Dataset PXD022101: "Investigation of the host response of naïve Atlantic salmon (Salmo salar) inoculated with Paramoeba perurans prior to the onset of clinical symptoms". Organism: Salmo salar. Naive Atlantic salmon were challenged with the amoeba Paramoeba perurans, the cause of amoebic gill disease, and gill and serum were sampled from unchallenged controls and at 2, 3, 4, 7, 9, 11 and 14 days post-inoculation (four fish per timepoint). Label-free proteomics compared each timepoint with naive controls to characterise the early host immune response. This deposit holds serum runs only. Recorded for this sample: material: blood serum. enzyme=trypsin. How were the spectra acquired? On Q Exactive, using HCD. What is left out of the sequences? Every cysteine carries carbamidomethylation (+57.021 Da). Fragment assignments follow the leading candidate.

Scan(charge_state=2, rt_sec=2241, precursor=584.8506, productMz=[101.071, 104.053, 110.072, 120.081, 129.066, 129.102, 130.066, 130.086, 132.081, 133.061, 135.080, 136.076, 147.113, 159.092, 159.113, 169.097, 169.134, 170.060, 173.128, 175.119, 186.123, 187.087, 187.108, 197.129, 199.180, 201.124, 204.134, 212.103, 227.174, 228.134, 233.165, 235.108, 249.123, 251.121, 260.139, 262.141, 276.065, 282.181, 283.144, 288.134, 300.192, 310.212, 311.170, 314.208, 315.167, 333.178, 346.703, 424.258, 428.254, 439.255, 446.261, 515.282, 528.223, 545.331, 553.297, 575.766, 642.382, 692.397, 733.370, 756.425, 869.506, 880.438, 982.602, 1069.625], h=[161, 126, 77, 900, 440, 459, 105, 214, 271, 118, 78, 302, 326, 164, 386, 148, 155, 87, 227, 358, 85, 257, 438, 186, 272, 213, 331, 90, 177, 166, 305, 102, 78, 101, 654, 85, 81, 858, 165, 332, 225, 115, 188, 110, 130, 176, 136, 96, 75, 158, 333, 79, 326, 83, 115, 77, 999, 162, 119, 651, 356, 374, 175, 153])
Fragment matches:
mz,ion
147.113,y1 +K
204.134,y2 +G
333.178,y3 +E
446.261,y4 +L
545.331,y5 +V
642.382,y6 +P
756.425,y7 +N
869.506,y8 +L
982.602,y9 +L
1069.625,y10 +S
187.108,b2 +VS
300.192,b3 +L
129.102,y1-18
130.086,y1-17
186.123,y2-18
315.167,y3-18
428.254,y4-18
169.097,b2-18
282.181,b3-18
159.113,a2
310.212,internal PVL
311.170,internal NPV
314.208,internal SLL
424.258,internal LNPV
439.255,internal PVLE
Best match: VSLLNPVLEGK
Confidence: firm, 99%
Molecular formula: C53H93N13O16
Monoisotopic mass: 1167.6863 Da
Precursor mass error: +0.3 ppm
Bond coverage: 10 of 10
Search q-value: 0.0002
Protein's organism: Salmo salar
Order not fixed by the main ion series: none